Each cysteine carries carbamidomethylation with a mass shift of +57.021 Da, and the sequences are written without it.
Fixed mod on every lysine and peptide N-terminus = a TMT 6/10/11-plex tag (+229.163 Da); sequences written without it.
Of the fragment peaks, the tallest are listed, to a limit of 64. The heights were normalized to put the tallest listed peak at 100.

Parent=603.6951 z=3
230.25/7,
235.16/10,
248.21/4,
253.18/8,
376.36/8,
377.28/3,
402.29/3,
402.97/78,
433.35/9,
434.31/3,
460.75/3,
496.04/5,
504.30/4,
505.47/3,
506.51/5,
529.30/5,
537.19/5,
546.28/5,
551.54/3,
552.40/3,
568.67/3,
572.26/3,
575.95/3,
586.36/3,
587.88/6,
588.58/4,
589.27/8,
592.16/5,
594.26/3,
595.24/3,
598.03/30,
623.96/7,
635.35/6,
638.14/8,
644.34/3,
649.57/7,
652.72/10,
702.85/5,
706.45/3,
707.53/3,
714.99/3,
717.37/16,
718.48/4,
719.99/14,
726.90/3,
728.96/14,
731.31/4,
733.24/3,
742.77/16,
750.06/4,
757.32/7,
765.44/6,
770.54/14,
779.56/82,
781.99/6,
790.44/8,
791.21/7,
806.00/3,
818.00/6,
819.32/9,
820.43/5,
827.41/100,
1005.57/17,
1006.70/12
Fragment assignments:
* 402.97 = y3++
* 598.03 = parent-H2O+++
* 1005.57 = b7
* 717.37 = b9++ or y9++
* 1006.70 = b7 M+1
* 652.72 = y8++
* 819.32 = b5
* 376.36 = y1
* 587.88 = y7++
* 635.35 = b3
* 820.43 = b5 M+1
* 496.04 = y5++
* 706.45 = b4
Matches:
  FEEALADAKK: 0.99
Formula: C74[13C]12H140N15[15N]3O23
Calculated mass: 1808.0652 Da
Precursor error: -1.0 ppm
Cleavages seen: 6 of 9
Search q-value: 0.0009
Protein: Hsp70-Hsp90 organizing protein 2 (PAPYR_10873, A0ABQ8U510)
Location: 54-63
Measured neutral mass: 1808.063 Da
Order not fixed by the main ion series: F1-E2, A6-D7, A8-K9

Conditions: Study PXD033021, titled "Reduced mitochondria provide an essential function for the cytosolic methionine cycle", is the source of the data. Sample origin: Paratrimastix pyriformis. Enzymatic digestion was performed using trypsin. Fragmentation was carried out by CID, with Orbitrap Fusion as the instrument. Fragment masses are of low resolution, good to about 0.5 m/z.